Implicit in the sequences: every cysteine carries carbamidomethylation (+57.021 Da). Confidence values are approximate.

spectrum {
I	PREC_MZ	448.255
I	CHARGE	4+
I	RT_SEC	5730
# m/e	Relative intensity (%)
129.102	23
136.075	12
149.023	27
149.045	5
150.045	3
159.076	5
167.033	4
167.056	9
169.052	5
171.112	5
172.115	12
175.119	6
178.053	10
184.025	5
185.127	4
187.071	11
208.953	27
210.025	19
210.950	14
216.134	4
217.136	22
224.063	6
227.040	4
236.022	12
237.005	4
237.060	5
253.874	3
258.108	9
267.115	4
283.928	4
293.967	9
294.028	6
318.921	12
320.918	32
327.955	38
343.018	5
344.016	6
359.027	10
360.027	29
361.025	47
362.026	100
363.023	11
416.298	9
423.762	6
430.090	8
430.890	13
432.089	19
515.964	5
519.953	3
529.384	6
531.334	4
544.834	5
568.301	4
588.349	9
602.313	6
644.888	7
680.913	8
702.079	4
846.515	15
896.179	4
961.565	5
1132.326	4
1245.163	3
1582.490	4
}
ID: MLGEALSKNPGYIKLR
Estimated confidence: 90%
Modified residues: none
Formula: C80H136N22O22S
Intensity explained: 14%
Bond coverage: 8 of 15
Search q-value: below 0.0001
Protein: Prohibitin-2 (PHB2, Q99623)
Protein positions: 237-252
Protein's organism: Homo sapiens
Stretches of unproven order: M1-L2, G3-A5, K8-N9, P10-Y12, K14-L15
Peaks accounted for: 175.119 = y1+, 416.298 = y3+, 529.384 = y4+, 846.515 = y7+, 423.762 = y7++, 544.834 = y9++, 588.349 = y10++, 644.888 = y11++, 515.964 = y14+++, 217.136 = a2+, 136.075 = imm Y

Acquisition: Species listed for the study: Homo sapiens and Mus musculus. Digestion was done with trypsin. Acquisition instrument: Q Exactive.